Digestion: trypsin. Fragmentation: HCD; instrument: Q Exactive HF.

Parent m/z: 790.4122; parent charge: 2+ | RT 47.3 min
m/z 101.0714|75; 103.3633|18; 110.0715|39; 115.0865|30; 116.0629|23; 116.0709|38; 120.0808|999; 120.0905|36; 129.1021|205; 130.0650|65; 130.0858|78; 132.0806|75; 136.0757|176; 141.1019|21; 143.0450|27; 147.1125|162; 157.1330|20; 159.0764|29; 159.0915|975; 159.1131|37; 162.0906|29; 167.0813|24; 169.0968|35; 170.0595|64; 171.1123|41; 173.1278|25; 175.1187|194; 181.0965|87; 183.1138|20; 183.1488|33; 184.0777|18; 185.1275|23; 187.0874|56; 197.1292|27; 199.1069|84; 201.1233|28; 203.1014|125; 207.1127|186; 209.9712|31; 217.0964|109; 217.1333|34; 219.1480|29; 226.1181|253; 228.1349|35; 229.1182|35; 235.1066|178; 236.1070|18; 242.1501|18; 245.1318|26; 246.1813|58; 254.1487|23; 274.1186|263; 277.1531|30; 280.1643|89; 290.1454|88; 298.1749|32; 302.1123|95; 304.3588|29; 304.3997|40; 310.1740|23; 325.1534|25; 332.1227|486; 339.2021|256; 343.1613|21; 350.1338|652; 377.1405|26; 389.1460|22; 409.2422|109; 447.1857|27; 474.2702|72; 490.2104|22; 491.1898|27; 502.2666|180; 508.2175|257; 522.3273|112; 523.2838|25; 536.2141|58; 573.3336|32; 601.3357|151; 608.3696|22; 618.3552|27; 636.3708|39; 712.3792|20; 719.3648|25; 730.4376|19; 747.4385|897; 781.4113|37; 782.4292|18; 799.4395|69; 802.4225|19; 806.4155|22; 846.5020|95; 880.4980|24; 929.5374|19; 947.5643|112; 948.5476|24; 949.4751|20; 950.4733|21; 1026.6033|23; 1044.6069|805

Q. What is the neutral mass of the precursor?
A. The m/z less the proton mass (1.00728), all multiplied by 2, is 1578.810 Da.

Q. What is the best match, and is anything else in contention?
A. FSDWPTVPQLYVK
Assignment confidence: almost certain, 99%
Also possible: none close

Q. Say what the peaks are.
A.
101.0714	imm Q
120.0808	imm F
129.1021	y1-18
130.0858	y1-17
136.0757	imm Y
147.1125	y1
159.0915	imm W
171.1123	int PT-28
173.1278	int TV-28
181.0965	int PT-18
183.1138	int TV-18
197.1292	int VP
199.1069	int PT
201.1233	int TV
207.1127	a2
217.0964	b2-18
226.1181	int PQ
235.1066	b2
242.1501	int QL
246.1813	y2
274.1186	int DW-28
277.1531	int LY
280.1643	int PTV-18
298.1749	int PTV
302.1123	int DW
332.1227	b3-18
339.2021	int PQL
350.1338	b3
389.1460	int SDW
409.2422	y3
502.2666	int PQLY
508.2175	a4
522.3273	y4
523.2838	int PTVPQ
536.2141	b4
601.3357	int PQLYV
636.3708	int PTVPQL
747.4385	y6
781.4113	prec-18^2+
846.5020	y7
929.5374	y8-18
947.5643	y8
1026.6033	y9-18
1044.6069	y9